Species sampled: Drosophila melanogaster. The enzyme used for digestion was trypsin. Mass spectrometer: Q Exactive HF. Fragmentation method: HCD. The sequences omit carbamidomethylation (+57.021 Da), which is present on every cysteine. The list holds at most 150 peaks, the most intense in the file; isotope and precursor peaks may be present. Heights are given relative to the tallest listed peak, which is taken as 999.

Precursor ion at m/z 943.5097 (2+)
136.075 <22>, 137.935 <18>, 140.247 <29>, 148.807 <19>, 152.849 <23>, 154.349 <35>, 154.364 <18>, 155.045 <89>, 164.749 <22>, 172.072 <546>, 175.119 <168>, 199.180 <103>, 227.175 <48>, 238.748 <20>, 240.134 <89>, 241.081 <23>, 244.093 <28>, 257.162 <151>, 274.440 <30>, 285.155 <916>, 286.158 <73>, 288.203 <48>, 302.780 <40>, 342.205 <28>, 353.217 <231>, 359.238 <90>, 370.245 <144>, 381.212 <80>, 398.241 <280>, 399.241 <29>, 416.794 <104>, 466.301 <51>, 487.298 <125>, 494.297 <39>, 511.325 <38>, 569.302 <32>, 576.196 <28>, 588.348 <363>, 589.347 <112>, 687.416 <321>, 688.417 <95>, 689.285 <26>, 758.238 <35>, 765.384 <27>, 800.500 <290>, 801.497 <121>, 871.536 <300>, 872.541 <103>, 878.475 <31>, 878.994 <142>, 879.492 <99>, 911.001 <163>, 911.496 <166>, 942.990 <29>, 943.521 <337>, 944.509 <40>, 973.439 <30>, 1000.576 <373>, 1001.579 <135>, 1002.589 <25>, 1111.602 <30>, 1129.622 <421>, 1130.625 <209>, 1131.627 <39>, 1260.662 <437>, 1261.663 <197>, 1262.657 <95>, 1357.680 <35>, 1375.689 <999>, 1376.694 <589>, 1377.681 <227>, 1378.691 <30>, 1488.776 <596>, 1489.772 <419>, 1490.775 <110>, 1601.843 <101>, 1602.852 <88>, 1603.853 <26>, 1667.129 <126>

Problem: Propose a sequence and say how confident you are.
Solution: GNLLIDMEEALVTQALR, 99%

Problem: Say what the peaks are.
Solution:
b2-NH3: 155.05
b2: 172.07
y1: 175.12
int(LL-CO): 199.18
int(LL): 227.18
a3: 257.16
b3: 285.16
b3 iso1: 286.16
y2: 288.20
int(LID): 342.21
y3: 359.24
a4: 370.25
b4-NH3: 381.21
b4: 398.24
b4 iso1: 399.24
y4: 487.30
b5-NH3: 494.30
b5: 511.33
y5: 588.35
y5 iso1: 589.35
y6: 687.42
y6 iso1: 688.42
y7: 800.50
y7 iso1: 801.50
y8: 871.54
y8 iso1: 872.54
y9: 1000.58
y9 iso1: 1001.58
y9 iso2: 1002.59
y10-H2O: 1111.60
y10: 1129.62
y10 iso1: 1130.63
y10 iso2: 1131.63
y11: 1260.66
y11 iso1: 1261.66
y11 iso2: 1262.66
y12-H2O: 1357.68
y12: 1375.69
y12 iso1: 1376.69
y13: 1488.78
y13 iso1: 1489.77
y13 iso2: 1490.78
y14: 1601.84
y14 iso1: 1602.85
y14 iso2: 1603.85

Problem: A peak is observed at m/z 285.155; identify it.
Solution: m/z 285.155 is assigned as b3, that is, the first 3 residues (GNL), charge 1+.

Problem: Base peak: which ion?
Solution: The annotation at m/z 1375.689 is y12, which stands for the last 12 residues (DMEEALVTQALR), charge 1+.

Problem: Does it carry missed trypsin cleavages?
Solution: No, none.

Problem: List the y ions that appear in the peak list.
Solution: y1, y2, y3, y4, y5, y6, y7, y8, y9, y10, y11, y12, y13 and y14.